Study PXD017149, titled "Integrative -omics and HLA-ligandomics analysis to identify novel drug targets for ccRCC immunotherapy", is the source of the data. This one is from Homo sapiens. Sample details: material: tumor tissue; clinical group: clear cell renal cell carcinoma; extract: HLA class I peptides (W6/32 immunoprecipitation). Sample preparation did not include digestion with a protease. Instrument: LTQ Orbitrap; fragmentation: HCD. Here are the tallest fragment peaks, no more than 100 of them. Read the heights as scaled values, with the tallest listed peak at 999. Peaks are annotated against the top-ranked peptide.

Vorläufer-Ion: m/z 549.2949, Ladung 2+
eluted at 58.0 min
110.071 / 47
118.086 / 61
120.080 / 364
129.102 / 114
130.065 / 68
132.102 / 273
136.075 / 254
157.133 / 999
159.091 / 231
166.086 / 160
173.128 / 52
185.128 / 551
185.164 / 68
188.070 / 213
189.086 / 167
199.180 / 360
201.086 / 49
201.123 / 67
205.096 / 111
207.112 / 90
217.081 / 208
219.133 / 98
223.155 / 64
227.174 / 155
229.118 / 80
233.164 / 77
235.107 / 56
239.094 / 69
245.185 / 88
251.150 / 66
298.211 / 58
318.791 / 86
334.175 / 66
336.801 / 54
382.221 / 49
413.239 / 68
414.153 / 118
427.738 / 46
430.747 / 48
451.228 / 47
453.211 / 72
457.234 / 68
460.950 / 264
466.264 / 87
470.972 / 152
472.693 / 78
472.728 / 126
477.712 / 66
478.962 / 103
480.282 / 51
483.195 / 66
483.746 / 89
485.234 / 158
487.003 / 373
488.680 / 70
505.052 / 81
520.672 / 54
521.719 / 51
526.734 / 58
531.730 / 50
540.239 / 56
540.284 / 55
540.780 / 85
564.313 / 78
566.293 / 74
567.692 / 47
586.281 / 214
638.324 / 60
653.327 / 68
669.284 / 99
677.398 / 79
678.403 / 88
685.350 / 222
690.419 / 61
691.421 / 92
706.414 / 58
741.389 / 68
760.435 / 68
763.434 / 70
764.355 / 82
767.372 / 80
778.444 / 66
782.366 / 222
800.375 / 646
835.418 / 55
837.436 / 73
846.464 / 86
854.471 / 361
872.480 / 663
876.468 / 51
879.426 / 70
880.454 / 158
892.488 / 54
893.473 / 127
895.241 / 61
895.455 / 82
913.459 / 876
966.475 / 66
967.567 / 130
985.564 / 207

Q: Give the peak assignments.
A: a2 at 157.13 | y8 at 913.46 | y7 at 800.38 | b2 at 185.13 | y1 at 132.10 | y6 at 685.35 | y7-H2O at 782.37 | y5 at 586.28 | y4 at 485.23 | b9 2+ at 483.75 | prec-NH3 2+ at 540.78 | y8-H2O at 895.46 | b8 at 837.44 | internal DVTH at 453.21 | y8 2+ at 457.23 | b4 at 413.24 | y6-H2O 2+ at 334.18 | b3 at 298.21 | prec-H2O 2+ at 540.28 | imm H at 110.07

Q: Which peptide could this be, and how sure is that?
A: ALLDVTHSEL - near certain, 99%
Further peaks fit a co-eluting peptide: SELEKTFGW, 2+, precursor 548.77. Ions: y1 at 205.10 | b2 at 217.08 | y5 at 638.32 | y6 at 767.37 | b7 at 835.42 | y7 at 880.45